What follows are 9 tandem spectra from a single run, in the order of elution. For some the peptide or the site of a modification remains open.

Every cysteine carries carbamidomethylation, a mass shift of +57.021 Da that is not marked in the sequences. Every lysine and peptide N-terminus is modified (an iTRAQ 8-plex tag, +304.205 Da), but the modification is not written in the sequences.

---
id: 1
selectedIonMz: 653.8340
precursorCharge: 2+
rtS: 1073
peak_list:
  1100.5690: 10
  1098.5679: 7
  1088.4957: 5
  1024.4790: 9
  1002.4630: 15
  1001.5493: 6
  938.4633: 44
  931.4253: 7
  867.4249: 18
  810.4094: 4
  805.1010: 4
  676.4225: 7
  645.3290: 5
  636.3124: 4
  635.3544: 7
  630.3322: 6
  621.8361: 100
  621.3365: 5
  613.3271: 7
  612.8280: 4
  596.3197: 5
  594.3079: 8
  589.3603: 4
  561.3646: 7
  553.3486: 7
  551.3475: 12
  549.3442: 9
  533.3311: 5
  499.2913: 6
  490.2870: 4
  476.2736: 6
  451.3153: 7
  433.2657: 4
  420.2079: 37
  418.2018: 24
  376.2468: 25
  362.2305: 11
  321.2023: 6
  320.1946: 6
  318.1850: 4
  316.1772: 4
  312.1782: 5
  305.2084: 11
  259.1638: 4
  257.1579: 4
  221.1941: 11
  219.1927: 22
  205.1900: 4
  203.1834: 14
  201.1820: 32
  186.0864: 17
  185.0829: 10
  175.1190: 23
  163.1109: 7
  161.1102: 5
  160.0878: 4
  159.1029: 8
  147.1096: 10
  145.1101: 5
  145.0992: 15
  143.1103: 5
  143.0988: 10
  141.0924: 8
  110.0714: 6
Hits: {"AGGVMAGM(ox)HR": "45%", "AGGVM(ox)AGMHR": "45%"}
Positional isomers that this scan does not fully resolve.
What each peak is (first sequence):
110.0714 → Imm-H
175.1190 → y1
312.1782 → y2
376.2468 → b1
433.2657 → b2
490.2870 → b3
561.3646 → a4
589.3603 → b4
621.8361 → precursor-CH4SO(2+)
645.3290 → precursor-NH3(2+)
867.4249 → y9-CH4SO
931.4253 → y9

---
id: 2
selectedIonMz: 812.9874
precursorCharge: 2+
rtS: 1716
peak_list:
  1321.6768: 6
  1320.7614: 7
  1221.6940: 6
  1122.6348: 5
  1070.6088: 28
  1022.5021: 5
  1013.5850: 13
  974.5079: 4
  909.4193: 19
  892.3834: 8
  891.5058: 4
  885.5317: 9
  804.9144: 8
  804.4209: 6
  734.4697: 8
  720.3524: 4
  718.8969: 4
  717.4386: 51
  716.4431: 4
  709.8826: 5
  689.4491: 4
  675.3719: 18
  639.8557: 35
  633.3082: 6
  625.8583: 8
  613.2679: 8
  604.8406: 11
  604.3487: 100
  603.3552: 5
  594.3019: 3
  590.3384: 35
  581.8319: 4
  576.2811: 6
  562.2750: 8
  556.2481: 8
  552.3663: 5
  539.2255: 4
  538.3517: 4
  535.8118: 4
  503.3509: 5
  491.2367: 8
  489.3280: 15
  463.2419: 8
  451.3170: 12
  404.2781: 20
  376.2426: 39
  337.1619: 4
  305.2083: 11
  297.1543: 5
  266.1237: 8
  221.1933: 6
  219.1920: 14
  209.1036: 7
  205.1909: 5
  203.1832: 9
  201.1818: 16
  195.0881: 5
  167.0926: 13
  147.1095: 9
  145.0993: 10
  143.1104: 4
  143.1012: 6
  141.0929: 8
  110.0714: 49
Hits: {"VVSATEPVSK": "90%"}
What each peak is:
404.2781 → b1
451.3170 → y1
503.3509 → b2
538.3517 → y2
717.4386 → y4-NH3
734.4697 → y4
891.5058 → b6
1122.6348 → y8
1221.6940 → y9

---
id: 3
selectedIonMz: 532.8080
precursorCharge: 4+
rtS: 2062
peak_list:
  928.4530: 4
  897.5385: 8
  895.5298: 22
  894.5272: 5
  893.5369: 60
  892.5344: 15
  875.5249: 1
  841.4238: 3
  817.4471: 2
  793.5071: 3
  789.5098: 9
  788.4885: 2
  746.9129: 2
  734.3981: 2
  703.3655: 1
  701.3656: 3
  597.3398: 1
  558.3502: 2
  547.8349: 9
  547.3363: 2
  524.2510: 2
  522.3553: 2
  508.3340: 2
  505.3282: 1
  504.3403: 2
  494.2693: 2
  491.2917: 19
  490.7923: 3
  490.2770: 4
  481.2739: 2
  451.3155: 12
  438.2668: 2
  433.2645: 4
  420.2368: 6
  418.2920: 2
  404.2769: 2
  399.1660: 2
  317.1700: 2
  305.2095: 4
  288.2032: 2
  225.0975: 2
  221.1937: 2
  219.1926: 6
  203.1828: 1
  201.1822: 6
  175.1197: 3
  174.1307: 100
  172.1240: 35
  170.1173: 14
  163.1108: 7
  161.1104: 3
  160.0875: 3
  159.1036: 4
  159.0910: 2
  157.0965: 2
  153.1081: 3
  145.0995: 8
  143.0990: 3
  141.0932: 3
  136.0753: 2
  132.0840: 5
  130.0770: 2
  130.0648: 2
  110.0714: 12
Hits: {"EKDLPWDNAK": "90%"}
What each peak is:
159.0910 → Imm-W
305.2095 → tag ion
451.3155 → y1
491.2917 → b3(2+)
504.3403 → y2-H2O
505.3282 → y2-NH3
522.3553 → y2
547.8349 → b4(2+)
734.3981 → y4-NH3
746.9129 → b7(2+)

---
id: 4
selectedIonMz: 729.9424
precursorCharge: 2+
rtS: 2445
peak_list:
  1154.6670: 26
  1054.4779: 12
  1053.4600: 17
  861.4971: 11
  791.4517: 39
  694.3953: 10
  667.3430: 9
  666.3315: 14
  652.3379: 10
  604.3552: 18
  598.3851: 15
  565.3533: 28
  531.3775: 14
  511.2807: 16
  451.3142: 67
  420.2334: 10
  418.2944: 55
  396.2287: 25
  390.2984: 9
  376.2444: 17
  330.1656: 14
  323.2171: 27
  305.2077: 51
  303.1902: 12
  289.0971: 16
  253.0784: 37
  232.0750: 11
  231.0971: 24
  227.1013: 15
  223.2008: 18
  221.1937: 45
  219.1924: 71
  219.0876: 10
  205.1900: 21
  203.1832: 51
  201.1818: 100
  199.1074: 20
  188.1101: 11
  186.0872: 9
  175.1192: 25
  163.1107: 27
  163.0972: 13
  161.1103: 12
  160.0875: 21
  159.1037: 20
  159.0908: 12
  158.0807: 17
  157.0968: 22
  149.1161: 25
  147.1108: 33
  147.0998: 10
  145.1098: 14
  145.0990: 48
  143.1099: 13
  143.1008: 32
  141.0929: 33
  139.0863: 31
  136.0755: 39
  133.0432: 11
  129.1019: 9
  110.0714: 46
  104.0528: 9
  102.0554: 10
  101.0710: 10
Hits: {"LLSQDFK": "90%"}
What each peak is:
101.0710 → Imm-Q
390.2984 → a1
418.2944 → b1
451.3142 → y1
531.3775 → b2
598.3851 → y2
861.4971 → b5

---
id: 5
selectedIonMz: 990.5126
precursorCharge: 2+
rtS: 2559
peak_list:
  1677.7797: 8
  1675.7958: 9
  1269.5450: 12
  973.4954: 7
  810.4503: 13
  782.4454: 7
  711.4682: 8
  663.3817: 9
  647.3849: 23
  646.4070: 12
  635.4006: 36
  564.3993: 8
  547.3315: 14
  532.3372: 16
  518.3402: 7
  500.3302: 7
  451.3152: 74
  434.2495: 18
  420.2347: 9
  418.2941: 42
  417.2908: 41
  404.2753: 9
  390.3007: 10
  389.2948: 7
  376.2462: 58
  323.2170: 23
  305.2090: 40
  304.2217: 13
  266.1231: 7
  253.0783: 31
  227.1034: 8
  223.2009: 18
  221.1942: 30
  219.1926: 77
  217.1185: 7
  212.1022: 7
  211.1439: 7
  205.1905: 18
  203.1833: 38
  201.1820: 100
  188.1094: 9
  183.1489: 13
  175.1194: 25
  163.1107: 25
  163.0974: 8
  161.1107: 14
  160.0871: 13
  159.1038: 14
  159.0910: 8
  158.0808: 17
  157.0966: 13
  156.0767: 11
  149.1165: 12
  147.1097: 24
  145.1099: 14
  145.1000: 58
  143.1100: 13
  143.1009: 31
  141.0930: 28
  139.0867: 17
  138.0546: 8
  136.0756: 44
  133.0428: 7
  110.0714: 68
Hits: {"LNMCTDDDFIK": "90%"}
What each peak is:
133.0428 → Imm-C(cam)
305.2090 → tag ion
390.3007 → a1
418.2941 → b1
451.3152 → y1
532.3372 → b2
564.3993 → y2
663.3817 → b3
711.4682 → y3
1269.5450 → b8

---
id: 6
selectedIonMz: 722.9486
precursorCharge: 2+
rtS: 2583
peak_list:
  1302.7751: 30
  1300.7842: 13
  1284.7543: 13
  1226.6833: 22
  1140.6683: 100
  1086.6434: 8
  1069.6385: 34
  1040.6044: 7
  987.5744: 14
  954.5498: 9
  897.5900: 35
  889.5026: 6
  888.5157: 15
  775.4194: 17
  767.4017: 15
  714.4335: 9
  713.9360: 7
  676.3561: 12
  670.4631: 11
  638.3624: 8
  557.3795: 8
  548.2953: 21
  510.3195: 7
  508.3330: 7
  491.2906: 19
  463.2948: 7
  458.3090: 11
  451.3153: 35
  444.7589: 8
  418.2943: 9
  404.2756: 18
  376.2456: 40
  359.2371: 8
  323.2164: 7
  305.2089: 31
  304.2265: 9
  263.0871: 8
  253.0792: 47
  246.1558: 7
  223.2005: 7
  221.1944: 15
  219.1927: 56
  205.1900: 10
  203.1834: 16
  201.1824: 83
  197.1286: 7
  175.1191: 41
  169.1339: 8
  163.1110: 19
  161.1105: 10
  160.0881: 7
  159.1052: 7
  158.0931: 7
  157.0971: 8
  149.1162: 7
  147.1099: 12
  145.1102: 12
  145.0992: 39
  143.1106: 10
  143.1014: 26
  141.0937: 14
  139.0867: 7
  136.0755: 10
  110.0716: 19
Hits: {"AGDQVLVVIAR": "90%"}
What each peak is:
158.0931 → y1-NH3
175.1191 → y1
246.1558 → y2
359.2371 → y3
376.2456 → b1
458.3090 → y4
548.2953 → b3
557.3795 → y5
670.4631 → y6
676.3561 → b4
713.9360 → precursor-H2O(2+)
714.4335 → precursor-NH3(2+)
775.4194 → b5
888.5157 → b6
897.5900 → y8
987.5744 → b7
1069.6385 → y10
1086.6434 → b8

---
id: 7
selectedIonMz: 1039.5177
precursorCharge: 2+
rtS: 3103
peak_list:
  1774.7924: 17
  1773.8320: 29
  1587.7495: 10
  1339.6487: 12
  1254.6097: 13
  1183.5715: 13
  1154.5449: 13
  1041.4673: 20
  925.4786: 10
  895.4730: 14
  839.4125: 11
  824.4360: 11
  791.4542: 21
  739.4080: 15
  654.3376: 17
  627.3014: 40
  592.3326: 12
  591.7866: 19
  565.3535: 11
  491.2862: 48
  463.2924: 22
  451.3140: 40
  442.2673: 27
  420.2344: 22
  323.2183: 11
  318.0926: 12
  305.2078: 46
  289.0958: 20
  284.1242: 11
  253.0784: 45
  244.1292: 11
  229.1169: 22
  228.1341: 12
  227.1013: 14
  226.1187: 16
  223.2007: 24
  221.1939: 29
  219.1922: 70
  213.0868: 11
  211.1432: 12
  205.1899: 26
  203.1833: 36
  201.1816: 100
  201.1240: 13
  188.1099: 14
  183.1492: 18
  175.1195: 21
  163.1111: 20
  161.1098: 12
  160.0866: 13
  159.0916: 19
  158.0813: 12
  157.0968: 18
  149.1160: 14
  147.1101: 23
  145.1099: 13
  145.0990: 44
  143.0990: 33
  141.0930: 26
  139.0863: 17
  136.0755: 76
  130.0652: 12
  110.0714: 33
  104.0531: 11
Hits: {"WTFWEEAKEDE": "90%"}
What each peak is:
159.0916 → Imm-W
463.2924 → a1
491.2862 → b1
592.3326 → b2
739.4080 → b3
824.4360 → y4
895.4730 → y5
925.4786 → b4
1183.5715 → b6
1254.6097 → b7
1339.6487 → y8
1587.7495 → y10

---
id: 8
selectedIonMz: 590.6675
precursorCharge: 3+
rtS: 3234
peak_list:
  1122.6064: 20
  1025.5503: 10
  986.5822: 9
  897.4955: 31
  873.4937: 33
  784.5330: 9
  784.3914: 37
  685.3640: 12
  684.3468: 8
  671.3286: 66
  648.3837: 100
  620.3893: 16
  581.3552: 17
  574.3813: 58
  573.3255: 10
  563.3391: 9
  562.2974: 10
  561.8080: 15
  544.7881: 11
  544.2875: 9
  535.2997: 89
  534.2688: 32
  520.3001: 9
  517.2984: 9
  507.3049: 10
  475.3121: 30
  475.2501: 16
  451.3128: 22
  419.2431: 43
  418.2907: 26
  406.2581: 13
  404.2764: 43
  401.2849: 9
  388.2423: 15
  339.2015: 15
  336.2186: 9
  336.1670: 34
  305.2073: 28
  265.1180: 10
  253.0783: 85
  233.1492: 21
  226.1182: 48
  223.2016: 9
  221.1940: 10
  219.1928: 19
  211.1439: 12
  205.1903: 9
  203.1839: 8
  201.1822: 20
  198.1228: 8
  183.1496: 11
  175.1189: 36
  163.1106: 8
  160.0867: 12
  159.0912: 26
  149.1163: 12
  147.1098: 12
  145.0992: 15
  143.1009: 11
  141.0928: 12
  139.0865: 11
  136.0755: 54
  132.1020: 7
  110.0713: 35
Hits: {"TELPQLIHDMIR": "99%"}
What each peak is:
110.0713 → Imm-H
175.1189 → y1
183.1496 → internal-LP-CO
198.1228 → internal-PQ-CO
211.1439 → internal-LP
226.1182 → internal-PQ
336.1670 → y5(2+)
339.2015 → internal-LPQ
406.2581 → b1
419.2431 → y3
507.3049 → a2
517.2984 → b2-H2O
534.2688 → y4
535.2997 → b2
561.8080 → y9(2+)
620.3893 → a3
648.3837 → b3
671.3286 → y5
873.4937 → b5
897.4955 → y7
986.5822 → b6
1025.5503 → y8
1122.6064 → y9

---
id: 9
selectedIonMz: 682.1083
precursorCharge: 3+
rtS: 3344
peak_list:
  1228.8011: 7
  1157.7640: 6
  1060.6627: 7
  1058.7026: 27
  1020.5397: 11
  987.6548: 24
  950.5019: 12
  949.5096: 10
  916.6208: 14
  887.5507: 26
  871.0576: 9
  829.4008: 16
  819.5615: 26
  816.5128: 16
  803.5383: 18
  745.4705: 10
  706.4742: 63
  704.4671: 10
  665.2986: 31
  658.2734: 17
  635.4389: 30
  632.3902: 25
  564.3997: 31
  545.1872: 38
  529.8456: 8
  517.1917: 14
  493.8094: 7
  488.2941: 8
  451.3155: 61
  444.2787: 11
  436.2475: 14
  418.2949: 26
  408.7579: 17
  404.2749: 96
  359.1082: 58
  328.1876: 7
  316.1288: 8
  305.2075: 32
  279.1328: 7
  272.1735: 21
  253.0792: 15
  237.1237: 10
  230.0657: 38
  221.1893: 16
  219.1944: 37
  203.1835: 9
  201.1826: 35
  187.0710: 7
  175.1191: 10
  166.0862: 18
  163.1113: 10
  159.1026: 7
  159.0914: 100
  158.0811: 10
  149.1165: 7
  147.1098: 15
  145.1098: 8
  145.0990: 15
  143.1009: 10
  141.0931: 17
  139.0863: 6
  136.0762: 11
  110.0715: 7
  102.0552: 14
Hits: {"LVDIAAVAALVKPR": "99%"}
What each peak is:
175.1191 → y1
272.1735 → y2
418.2949 → b1
529.8456 → y7(2+)
632.3902 → b3
704.4671 → y3
745.4705 → b4
803.5383 → y4
816.5128 → b5
887.5507 → b6
916.6208 → y5
987.6548 → y6
1058.7026 → y7
1157.7640 → y8
1228.8011 → y9

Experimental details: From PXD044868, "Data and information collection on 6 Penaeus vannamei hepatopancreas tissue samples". Derived from Penaeus vannamei. Sample details: material: hepatopancreas; treatment: white spot syndrome virus infection; time: 12 h post infection. Cleaved with trypsin. Note that the instrument was Q Exactive HF.